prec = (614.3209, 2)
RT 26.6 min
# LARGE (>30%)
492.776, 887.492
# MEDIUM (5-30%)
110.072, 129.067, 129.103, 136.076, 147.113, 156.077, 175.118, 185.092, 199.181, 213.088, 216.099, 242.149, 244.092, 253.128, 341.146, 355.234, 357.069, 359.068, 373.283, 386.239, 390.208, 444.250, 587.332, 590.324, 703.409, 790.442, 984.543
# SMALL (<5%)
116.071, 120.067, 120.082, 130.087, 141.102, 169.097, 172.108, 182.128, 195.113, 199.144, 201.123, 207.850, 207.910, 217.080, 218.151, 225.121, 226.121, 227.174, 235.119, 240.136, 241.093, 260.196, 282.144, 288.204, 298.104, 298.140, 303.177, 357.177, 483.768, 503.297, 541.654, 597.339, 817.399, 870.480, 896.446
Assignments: y1 (175.12), y2 (303.18), y3 (390.21), y4 (503.30), y5 (590.32), y6 (703.41), y7 (790.44), y8 (887.49), y8++ (444.25), y9 (984.54), y9++ (492.78), b2 (129.07), b3 (244.09), b4 (341.15), y9-H2O++ (483.77), a3 (216.10), internal PS (185.09), internal PP (195.11), internal SI (201.12), internal DP (213.09), internal PPS (282.14)
Assignment: AGDPPSISLSQR (firm)
Mods: none; Elemental formula: C51H86N16O19; Calculated mass: 1226.6255 Da; Matched intensity: 60%; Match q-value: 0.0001; Observed mass: 1226.627 Da; Order not fixed by the main ion series: A1-G2

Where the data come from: Protease used: trypsin. The peptide ions were fragmented by HCD; the mass spectrometer was Q Exactive.